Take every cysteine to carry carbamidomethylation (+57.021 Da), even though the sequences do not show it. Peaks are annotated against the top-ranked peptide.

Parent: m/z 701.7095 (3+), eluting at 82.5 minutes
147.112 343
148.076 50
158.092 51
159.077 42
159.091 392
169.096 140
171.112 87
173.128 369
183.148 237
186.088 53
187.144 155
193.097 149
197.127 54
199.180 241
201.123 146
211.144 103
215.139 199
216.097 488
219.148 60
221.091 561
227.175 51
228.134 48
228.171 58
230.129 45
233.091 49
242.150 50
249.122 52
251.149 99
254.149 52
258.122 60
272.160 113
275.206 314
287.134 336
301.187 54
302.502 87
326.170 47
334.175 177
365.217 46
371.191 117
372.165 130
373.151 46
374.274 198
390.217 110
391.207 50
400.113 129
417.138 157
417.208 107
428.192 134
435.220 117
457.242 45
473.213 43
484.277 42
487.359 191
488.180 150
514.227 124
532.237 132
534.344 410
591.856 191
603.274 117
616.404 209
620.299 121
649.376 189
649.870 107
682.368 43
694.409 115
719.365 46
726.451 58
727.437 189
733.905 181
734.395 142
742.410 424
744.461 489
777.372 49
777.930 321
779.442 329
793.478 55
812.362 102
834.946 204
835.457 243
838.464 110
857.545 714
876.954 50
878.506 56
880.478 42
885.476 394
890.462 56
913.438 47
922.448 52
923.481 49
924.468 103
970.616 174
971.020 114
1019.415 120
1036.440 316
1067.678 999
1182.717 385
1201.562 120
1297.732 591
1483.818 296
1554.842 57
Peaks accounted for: 147.112 y(1), 275.206 y(2), 374.274 y(3), 487.359 y(4), 616.404 y(5), 744.461 y(6), 857.545 y(7), 970.616 y(8), 1067.678 y(9), 534.344 y(9)(2+), 1182.717 y(10), 591.856 y(10)(2+), 1297.732 y(11), 649.376 y(11)(2+), 1483.818 y(12), 742.410 y(12)(2+), 1554.842 y(13), 777.930 y(13)(2+), 834.946 y(14)(2+), 885.476 y(15)(2+), 221.091 b(2), 334.175 b(3), 435.220 b(4), 620.299 b(6), 1036.440 b(9), 726.451 y(6)-H2O, 727.437 y(6)-NH3, 733.905 y(12)-NH3(2+), 876.954 y(15)-NH3(2+), 417.208 b(4)-H2O, 532.237 b(5)-NH3, 603.274 b(6)-NH3, 1019.415 b(9)-NH3, 193.097 a(2), 158.092 internal NA-CO, 171.112 internal GI, 183.148 internal PI-CO, 186.088 internal NA, 187.144 internal IT-CO, 197.127 internal IT-H2O, 199.180 internal II-CO, 211.144 internal PI, 215.139 internal IT, 216.097 internal TN, 227.175 internal II, 228.171 internal VK, 230.129 internal AW-CO, 242.150 internal IQ, 254.149 internal GIT-H2O, 258.122 internal AW, 272.160 internal GIT, 287.134 internal TNA, 326.170 internal DPI, 371.191 internal IQE, 372.165 internal NAW, 373.151 internal AWD, 417.138 internal WDD, 473.213 internal TNAW, 484.277 internal IIQE, 694.409 internal PIIQEL, 159.091 imm(W)
Match: YGITNAWDDPIIQELVKK
Conf.: 0.99
Close rivals: none found
Modifications: none
Monoisotopic mass: 2102.1048 Da
Precursor error: +0.9 ppm
Share of listed intensity explained: 77%
Backbone bonds with an ion: 16 of 17
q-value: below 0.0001
Precursor neutral mass: 2102.107 Da

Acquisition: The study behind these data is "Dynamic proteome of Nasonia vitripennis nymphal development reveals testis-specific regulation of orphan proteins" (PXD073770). In terms of species, the sample is from Nasonia vitripennis. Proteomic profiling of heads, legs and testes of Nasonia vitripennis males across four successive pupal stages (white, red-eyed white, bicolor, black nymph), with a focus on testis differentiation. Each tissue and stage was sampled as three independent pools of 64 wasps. Digestion was done with trypsin. Recorded on Q Exactive HF.